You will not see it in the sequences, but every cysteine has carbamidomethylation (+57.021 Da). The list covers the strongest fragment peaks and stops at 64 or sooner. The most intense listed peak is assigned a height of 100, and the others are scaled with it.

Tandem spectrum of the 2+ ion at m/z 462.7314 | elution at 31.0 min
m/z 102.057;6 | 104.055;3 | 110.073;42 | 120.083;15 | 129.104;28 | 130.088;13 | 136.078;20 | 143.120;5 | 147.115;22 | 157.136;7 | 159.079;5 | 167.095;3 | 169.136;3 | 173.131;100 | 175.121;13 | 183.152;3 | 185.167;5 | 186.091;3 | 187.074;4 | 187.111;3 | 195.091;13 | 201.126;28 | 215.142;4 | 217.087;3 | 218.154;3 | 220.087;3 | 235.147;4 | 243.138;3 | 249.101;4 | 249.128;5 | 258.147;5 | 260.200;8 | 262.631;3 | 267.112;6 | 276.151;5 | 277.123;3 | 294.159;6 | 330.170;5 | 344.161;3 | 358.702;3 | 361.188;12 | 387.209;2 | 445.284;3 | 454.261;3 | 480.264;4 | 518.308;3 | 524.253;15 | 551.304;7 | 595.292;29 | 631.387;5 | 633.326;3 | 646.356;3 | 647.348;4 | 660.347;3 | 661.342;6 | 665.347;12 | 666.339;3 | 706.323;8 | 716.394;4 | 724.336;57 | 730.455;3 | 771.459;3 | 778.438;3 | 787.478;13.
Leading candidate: SLEAYGER, probability 98%
Modified residues: none
Molecular formula: C39H61N11O15
Theoretical neutral mass: 923.4349 Da
Mass error: +14.5 ppm
Share of listed intensity explained: 50%
Organism: Carnobacterium maltaromaticum
Cleavage: one end was not made by the enzyme
Interpreted peaks: 173.131 (a2), 724.336 (y6), 595.292 (y5), 201.126 (b2), 136.078 (Imm-Y), 524.253 (y4), 175.121 (y1), 361.188 (y3), 706.323 (y6-H2O), 102.057 (Imm-E), 159.079 (GE-CO internal), 330.170 (b3), 215.142 (LE-CO internal), 187.074 (GE internal), 344.161 (y3-NH3), 243.138 (LE internal), 262.631 (y4++)

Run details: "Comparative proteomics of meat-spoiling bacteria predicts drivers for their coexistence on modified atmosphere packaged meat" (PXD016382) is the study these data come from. Sample details: material: bacterial cells; medium: meat simulation medium; time: exponential growth phase. Protease for the digest: trypsin. Instrument: Q Exactive HF-X, HCD.